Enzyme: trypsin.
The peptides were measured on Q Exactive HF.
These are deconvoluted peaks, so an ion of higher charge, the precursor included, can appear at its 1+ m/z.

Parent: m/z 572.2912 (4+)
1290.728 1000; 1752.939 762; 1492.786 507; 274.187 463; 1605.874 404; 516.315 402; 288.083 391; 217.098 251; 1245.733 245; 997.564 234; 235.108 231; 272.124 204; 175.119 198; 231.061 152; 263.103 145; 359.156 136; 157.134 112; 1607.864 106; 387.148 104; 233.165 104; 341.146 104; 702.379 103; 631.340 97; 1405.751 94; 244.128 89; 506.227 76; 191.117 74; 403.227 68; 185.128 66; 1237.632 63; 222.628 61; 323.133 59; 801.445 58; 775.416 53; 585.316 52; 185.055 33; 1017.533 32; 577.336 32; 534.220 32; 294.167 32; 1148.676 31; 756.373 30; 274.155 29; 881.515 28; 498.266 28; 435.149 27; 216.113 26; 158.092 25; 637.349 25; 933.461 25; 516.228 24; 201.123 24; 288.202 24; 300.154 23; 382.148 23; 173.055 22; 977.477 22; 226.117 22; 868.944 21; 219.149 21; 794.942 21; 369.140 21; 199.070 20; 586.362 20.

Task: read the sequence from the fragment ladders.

Precursor m/z 572.2912, charge 4+, neutral mass 2285.136 Da.

Starting from water plus a proton (19.018), the y series reads from the C-terminus:
y1 175.119: +156.101 = R
y2 274.187: +99.068 = V
y3 403.227: +129.040 = E
y4 516.315: +113.088 = L/I
y5 631.340: +115.025 = D
y6 702.379: +71.039 = A
y7 801.445: +99.066 = V
y9 997.564: +196.119 = tentatively P + V, order unknown
y11 1290.728: +293.164 = tentatively H + R, order unknown
y12 1405.751: +115.023 = D
y13 1492.786: +87.035 = S
y14 1605.874: +113.088 = L/I
y15 1752.939: +147.065 = F
Delta mass, final y ion to intact peptide (MH+): 533.20 = a gap (residues unknown)

b series, read from the N-terminus, beginning at a proton (1.007):
b2 263.103: +262.096 = tentatively D + F, or M + M, order unknown
b4 435.149: +172.046 = tentatively D + G, order unknown
b5 534.220: +99.071 = V

Putting the steps together: (262.096 Da)(172.046 Da)VFLSD(293.164 Da)(196.119 Da)VADLEVR. This is not a full sequence. Each L may be isoleucine.

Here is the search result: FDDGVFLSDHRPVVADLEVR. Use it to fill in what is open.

262.096: FD, 262.095 by calculation
172.046: DG, 172.048 by calculation
293.164: HR, 293.160 by calculation
196.119: PV, 196.121 by calculation
Total: 2285.144 Da calculated, 2285.136 Da from the precursor.

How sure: very strong, 99%
Peak assignments:
158.092  y1-NH3
173.055  int DG
175.119  y1
201.123  int LS
231.061  int DD
235.108  a2
263.103  b2
272.124  int DGV
274.187  y2
288.083  int DDG
294.167  int HR
300.154  int ADL
387.148  int DDGV
403.227  y3
435.149  b4
498.266  y13+++
506.227  a5
516.315  y4
534.220  b5
577.336  y10++
631.340  y5
637.349  y11-NH3++
702.379  y6
801.445  y7
933.461  b17-H2O++
997.564  y9
1290.728  y11
1405.751  y12
1492.786  y13
1605.874  y14
1752.939  y15